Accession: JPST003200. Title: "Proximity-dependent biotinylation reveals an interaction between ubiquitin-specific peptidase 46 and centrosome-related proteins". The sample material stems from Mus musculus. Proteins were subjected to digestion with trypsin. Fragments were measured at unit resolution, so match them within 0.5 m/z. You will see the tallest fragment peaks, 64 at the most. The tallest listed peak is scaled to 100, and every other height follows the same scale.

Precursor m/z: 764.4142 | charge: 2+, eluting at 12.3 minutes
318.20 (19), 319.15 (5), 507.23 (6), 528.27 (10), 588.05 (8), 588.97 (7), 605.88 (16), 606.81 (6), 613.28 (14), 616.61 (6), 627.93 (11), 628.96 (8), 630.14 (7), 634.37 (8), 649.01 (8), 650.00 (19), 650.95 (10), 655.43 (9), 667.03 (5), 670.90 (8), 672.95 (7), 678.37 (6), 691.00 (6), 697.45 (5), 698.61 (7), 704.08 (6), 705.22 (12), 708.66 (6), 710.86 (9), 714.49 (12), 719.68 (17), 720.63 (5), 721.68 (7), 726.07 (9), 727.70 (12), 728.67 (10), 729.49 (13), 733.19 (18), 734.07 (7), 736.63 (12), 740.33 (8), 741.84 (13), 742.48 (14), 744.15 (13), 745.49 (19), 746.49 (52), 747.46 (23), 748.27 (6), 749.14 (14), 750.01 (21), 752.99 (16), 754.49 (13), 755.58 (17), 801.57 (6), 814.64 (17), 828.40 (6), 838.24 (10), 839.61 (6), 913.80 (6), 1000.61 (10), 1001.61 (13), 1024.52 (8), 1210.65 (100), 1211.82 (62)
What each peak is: b3+ 318.20; b5+ 528.27; y11++ 605.88; y5+ 613.28; y12++ 655.43; y13++ 691.00; b7+ 714.49; y6+ 727.70; precursor-H2O++ 755.58; b8+ 801.57; y7+ 814.64; y9+ 1000.61; y11+ 1210.65; y11+ M+1 1211.82
Rank 1: M[Oxidation]AVPISVSNPDLLR
Estimated confidence: 99%
Monoisotopic mass: 1526.8127 Da; Backbone bonds with an ion: 7 of 13; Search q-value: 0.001; Species: Mus musculus; Neutral mass: 1526.814 Da; Order not fixed by the main ion series: P4-I5, S6-V7, P10-R14